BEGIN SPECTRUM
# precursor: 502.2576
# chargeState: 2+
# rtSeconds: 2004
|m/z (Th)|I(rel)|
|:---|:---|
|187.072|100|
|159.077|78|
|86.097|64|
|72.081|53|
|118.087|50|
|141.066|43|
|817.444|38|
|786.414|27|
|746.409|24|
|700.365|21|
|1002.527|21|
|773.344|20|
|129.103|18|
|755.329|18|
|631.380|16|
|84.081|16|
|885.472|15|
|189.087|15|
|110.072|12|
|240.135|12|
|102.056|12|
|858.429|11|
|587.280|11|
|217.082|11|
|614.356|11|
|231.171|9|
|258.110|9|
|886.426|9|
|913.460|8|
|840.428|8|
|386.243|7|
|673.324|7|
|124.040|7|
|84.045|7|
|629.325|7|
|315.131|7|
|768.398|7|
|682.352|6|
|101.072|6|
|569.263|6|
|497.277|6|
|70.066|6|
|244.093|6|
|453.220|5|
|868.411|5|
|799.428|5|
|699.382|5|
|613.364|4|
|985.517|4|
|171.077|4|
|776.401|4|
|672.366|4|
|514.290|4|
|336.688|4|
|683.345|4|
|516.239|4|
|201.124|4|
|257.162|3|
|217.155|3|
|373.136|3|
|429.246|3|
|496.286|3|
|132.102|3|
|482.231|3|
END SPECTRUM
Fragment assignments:
m/z 72.081: imm(V)
m/z 84.045: imm(E-H2O)
m/z 84.081: imm(K-NH3)
m/z 86.097: imm(L/I)
m/z 101.072: imm(Q)
m/z 102.056: imm(E)
m/z 118.087: y1
m/z 159.077: a2
m/z 187.072: b2
m/z 201.124: SL internal
m/z 231.171: y2
m/z 244.093: DQ internal
m/z 257.162: QK internal
m/z 258.110: b3
m/z 315.131: ADQ internal
m/z 373.136: b4
m/z 386.243: KGSL internal
m/z 613.364: y6-H2O
m/z 614.356: y6-NH3
m/z 631.380: y6
m/z 746.409: y7
m/z 755.329: b8-H2O
m/z 773.344: b8
m/z 799.428: y8-H2O
m/z 817.444: y8
m/z 858.429: a9
m/z 868.411: b9-H2O
m/z 886.426: b9
Proposed peptides: {"GEADQKGSLV": "99%"}
PTMs: none | Elemental formula: C41H70N12O17 | Theoretical neutral mass: 1002.4982 Da | Precursor error: +2.4 ppm | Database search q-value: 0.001 | Protein match: Alanine--tRNA ligase, cytoplasmic (AARS1, P49588) | Organism: Homo sapiens | Precursor neutral mass: 1002.501 Da | Residues whose order the peaks leave open: G1-E2, Q5-S8

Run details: The material is from Homo sapiens. Tissue or cell lysis in CHAPS buffer, MHC I immunoprecipitation with W6/32 antibody beads, acid elution, C18 stage-tip peptide isolation; nanoLC-MS/MS on Orbitrap (Q Exactive HF / HF-X), positive mode, data-dependent acquisition. Recorded for this sample: extract: MHC class I immunoprecipitated peptides. Proteolytic digestion was not part of the sample preparation.